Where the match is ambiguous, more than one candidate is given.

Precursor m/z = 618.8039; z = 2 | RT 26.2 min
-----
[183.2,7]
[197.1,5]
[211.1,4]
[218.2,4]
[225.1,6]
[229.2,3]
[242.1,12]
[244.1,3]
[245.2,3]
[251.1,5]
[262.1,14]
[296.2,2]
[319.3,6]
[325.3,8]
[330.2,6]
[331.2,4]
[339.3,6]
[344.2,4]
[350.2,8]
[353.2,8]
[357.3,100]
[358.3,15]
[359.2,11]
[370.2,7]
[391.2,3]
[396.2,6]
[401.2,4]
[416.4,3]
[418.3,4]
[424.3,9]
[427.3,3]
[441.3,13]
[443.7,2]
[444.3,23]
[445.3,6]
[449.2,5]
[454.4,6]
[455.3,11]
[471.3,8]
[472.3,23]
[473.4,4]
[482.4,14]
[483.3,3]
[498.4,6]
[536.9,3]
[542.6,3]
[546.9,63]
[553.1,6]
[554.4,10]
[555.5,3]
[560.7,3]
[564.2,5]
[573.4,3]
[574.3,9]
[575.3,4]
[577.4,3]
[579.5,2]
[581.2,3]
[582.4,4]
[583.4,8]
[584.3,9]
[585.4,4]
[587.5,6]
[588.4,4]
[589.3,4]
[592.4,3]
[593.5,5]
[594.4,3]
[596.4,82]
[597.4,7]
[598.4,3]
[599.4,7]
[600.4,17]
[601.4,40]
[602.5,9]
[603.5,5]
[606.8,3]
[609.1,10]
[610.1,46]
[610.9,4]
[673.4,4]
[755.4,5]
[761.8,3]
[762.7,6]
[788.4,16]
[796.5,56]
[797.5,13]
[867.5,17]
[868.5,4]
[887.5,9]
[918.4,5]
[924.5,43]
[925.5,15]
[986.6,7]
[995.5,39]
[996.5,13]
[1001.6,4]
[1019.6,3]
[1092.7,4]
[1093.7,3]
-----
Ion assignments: 218.2 = y2 | 242.1 = b2 | 319.3 = y3 | 370.2 = b4 | 441.3 = b5 | 482.4 = y4 | 483.3 = y4 M+1 | 546.9 = y10(2+) | 592.4 = y5-H2O | 599.4 = a6 | 610.1 = precursor-H2O(2+) | 755.4 = b7 | 796.5 = y6 | 797.5 = y6 M+1 | 867.5 = y7 | 868.5 = y7 M+1 | 918.4 = b8 | 924.5 = y8 | 925.5 = y8 M+1 | 995.5 = y9 | 996.5 = y9 M+1 | 1001.6 = b9-H2O | 1019.6 = b9 | 1092.7 = y10 | 1093.7 = y10 M+1
Putative peptide: (+57.02)-SPAGAWQYTAK
Confidence: tentative, 50%
Measured neutral mass: 1235.593 Da

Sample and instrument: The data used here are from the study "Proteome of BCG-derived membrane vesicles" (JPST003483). Derived from Mycobacterium tuberculosis variant bovis BCG. The proteomes of membrane vesicles (extracellular vesicles) from Mycobacterium bovis BCG were compared between two culture conditions: static culture in Sauton's medium, used for vaccine production, and planktonic culture in Mueller-Hinton II broth. Two samples came from each condition. The digestion used trypsin. Instrument of acquisition: LTQ Orbitrap Velos Pro. Fragment masses are of low resolution, good to about 0.5 m/z.